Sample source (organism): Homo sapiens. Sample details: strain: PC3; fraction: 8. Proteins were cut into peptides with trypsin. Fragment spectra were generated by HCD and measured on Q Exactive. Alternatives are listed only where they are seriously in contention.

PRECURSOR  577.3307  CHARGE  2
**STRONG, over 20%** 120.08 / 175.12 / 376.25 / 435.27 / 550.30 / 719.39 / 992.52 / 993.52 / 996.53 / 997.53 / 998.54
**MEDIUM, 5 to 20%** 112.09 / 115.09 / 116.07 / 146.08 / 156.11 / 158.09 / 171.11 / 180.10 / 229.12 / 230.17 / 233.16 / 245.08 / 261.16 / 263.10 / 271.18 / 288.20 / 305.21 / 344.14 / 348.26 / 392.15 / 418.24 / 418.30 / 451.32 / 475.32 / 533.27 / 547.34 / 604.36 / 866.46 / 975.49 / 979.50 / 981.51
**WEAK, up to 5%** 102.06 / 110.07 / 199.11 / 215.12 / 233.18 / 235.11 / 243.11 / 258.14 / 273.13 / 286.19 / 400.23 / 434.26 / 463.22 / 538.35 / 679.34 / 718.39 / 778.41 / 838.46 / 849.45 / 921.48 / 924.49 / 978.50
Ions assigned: 435.27 [y3], 175.12 [y1], 120.08 [F immonium], 719.39 [b4], 376.25 [b1], 550.30 [y4], 158.09 [y1-17], 271.18 [y2-17], 233.16 [int(FL-28)], 344.14 [int(VED)], 475.32 [b2], 288.20 [y2], 305.21 [whole tag], 418.24 [y3-17], 604.36 [b3], 112.09 [R-17 immonium], 866.46 [b5], 245.08 [int(ED)], 263.10 [int(DF)], 392.15 [int(EDF)], 261.16 [int(FL)], 533.27 [y4-17], 348.26 [a1], 229.12 [int(VE)], 235.11 [int(DF-28)], 778.41 [y6], 102.06 [E immonium], 838.46 [a5], 679.34 [y5]
Proposed peptides:
1. [TMTpro]-AVEDFLR (0.99)
Elemental formula: C46[13C]7H85N11[15N]2O15
Monoisotopic mass: 1152.6464 Da
Mass error: +0.4 ppm
Intensity explained: 63%
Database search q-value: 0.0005
Protein's organism: Homo sapiens
Observed mass: 1152.647 Da